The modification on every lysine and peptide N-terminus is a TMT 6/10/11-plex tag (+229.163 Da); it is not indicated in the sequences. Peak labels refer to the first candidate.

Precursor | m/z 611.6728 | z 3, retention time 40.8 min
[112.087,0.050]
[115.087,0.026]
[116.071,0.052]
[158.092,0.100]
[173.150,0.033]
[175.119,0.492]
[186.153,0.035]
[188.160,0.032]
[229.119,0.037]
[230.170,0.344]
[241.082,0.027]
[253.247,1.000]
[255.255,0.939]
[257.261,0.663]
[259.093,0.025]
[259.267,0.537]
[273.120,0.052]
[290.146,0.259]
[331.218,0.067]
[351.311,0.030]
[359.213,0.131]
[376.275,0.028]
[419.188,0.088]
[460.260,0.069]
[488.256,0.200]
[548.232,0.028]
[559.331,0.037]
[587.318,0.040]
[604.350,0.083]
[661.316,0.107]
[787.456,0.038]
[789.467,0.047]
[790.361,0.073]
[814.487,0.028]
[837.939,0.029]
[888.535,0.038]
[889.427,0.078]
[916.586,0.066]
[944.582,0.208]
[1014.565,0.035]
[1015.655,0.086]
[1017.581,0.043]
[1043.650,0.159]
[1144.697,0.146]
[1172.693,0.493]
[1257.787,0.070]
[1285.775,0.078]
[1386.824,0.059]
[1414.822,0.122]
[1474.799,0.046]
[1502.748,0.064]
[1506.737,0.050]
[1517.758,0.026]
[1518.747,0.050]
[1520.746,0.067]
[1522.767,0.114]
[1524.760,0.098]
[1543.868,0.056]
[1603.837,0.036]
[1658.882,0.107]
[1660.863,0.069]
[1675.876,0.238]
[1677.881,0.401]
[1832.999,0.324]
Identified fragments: {"immonium R-NH3": 112.09, "y1-NH3+": 158.09, "y1+": 175.12, "intact tag": 230.17, "y2-NH3+": 273.12, "y2+": 290.15, "a1+": 331.22, "b1+": 359.21, "y3+": 419.19, "a2+": 460.26, "b2+": 488.26, "y4+": 548.23, "a3+": 559.33, "y5+": 661.32, "y6+": 790.36, "y7+": 889.43, "a4+": 916.59, "b4+": 944.58, "a5+": 1015.66, "b5+": 1043.65, "a6+": 1144.70, "b6+": 1172.69, "a7+": 1257.79, "b7+": 1285.78, "a8+": 1386.82, "b8+": 1414.82, "y10+": 1474.80, "b9+": 1543.87, "b10+": 1658.88, "prec+": 1833.00}
Call: EEVKVEIEEDR - 0.99
Modifications: only the fixed ones
Formula: C73[13C]8H135N17[15N]2O28
Backbone bonds with an ion: 9 of 10
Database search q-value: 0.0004

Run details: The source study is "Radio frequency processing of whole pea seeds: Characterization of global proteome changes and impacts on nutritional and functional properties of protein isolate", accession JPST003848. Sample from Lathyrus oleraceus subsp. oleraceus. Sample details: material: seed protein isolate. Proteins were digested with trypsin. Which instrument? Q Exactive.